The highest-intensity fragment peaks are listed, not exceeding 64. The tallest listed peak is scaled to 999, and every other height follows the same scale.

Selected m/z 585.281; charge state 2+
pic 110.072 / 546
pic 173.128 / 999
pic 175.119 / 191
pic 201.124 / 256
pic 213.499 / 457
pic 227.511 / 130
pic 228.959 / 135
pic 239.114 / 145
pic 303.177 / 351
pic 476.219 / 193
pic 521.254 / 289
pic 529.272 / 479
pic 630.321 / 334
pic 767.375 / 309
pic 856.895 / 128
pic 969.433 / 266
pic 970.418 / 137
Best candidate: TVSDHTPEQR, near certain
Mods: none
Molecular formula: C47H76N16O19
Monoisotopic mass: 1168.5473 Da
Explained intensity: 76%
Cleavages seen: 6 of 9
Source protein: Pericentrin (PCNT, O95613)
Order not fixed by the main ion series: T1-V2, S3-D4, P7-E8
Fragment assignments:
pic 110.072 / 546 imm(H)
pic 173.128 / 999 a2
pic 175.119 / 191 y1
pic 201.124 / 256 b2
pic 213.499 / 457 unknown
pic 227.511 / 130 unknown
pic 228.959 / 135 unknown
pic 239.114 / 145 int HT
pic 303.177 / 351 y2
pic 476.219 / 193 y8-H2O 2+
pic 521.254 / 289 unknown
pic 529.272 / 479 y4
pic 630.321 / 334 y5
pic 767.375 / 309 y6
pic 856.895 / 128 unknown
pic 969.433 / 266 y8
pic 970.418 / 137 unknown

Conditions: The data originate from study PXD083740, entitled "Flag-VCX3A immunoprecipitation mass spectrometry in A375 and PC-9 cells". The sample was sourced from Homo sapiens. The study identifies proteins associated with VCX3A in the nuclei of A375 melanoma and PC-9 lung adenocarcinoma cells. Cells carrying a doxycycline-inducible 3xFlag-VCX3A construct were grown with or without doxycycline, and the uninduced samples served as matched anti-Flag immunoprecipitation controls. The sample: material: nuclear extract; genotype: doxycycline-inducible 3xFlag-VCX3A; extract: anti-Flag immunoprecipitate. Enzymatic digestion was performed using trypsin. Instrument: Q Exactive HF, HCD.